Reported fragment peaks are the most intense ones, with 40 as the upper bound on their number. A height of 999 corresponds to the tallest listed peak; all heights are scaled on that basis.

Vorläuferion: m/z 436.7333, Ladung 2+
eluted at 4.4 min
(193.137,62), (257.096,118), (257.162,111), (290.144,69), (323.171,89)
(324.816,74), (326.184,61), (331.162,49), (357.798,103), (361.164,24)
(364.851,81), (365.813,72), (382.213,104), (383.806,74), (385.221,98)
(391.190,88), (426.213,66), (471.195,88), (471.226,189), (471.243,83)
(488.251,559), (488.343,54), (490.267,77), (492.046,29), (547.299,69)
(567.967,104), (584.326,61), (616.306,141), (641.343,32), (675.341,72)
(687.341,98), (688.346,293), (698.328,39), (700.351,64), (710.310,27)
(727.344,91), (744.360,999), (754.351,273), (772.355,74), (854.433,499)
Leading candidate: KGAQPTDR (99%)
Calculated monoisotopic mass: 871.4512 Da | Precursor error: +1.0 ppm | Intensity explained: 46% | Bonds covered: 6 of 7 | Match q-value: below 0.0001 | Protein match: Small ribosomal subunit protein bS16 (rpsP, B8GVS9) | Protein positions: 64-71 | Taxon: Caulobacter vibrioides | Measured neutral mass: 871.452 Da
Peak annotations:
  257.162 b3
  290.144 y2
  385.221 b4
  391.190 y3
  471.226 y4-NH3
  488.251 y4
  616.306 y5
  687.341 y6
  727.344 y7-NH3
  744.360 y7

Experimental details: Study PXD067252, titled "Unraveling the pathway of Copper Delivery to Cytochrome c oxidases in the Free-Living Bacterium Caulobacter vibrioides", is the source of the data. The material is from Caulobacter vibrioides NA1000. Sample conditions: strain: NA1000; material: whole cells. The protease used was trypsin. Acquisition was done on timsTOF Pro.